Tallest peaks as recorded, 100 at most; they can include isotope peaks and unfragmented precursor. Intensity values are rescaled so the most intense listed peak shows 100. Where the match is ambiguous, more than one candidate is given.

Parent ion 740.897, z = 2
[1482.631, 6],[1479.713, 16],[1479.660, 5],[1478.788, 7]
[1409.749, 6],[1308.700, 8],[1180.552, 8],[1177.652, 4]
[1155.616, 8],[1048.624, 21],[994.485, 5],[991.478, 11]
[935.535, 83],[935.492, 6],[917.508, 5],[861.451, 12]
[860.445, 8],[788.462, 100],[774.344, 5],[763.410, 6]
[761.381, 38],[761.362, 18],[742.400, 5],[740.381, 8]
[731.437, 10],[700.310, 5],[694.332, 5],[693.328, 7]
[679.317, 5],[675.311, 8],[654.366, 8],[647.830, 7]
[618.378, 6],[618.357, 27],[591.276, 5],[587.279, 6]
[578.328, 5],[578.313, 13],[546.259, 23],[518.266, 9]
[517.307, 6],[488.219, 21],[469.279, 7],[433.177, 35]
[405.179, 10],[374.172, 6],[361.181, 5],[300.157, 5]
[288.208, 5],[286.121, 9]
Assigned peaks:
| m/z | ion |
|---|---|
| 288.208 | y_2 +LR |
| 517.307 | y_4 +TQ |
| 618.357 | y_5 +T |
| 731.437 | y_6 +L |
| 788.462 | y_7 +G |
| 935.535 | y_8 +F |
| 1048.624 | y_9 +I |
| 1177.652 | y_10 +E |
| 1308.700 | y_11 +M |
| 1409.749 | y_12 +T |
| 433.177 | b_4 |
| 546.259 | b_5 +I |
| 693.328 | b_6 +F |
| 286.121 | b_3-H2O |
| 675.311 | b_6-H2O |
| 405.179 | a_4 |
| 518.266 | a_5 |
| 374.172 | int(MEI) |
| 694.332 | b_6 iso1 |
Sequence: ATMEIFGLTTQLR, secure, 99%
Modifications: none | Calculated mass: 1479.7755 Da | Explained intensity: 58% | Backbone bonds with an ion: 10 of 12
Probably co-isolated: GELGMMVGTLEEGR, 2+, precursor 739.85. Ions: b_3 300.157, y_3 361.181, b_5 488.219, y_7 761.381, y_8 860.445

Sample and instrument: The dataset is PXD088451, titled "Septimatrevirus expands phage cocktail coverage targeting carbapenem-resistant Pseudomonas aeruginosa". Septimatrevirus and Pbunavirus phages were isolated and characterized for host range against carbapenem-resistant Pseudomonas aeruginosa, cytotoxicity and cocktail stability. Proteomics was used to characterize a purified phage preparation (virion proteins); a single run is deposited. Proteins were cut into peptides with trypsin. The instrument in this experiment was timsTOF HT.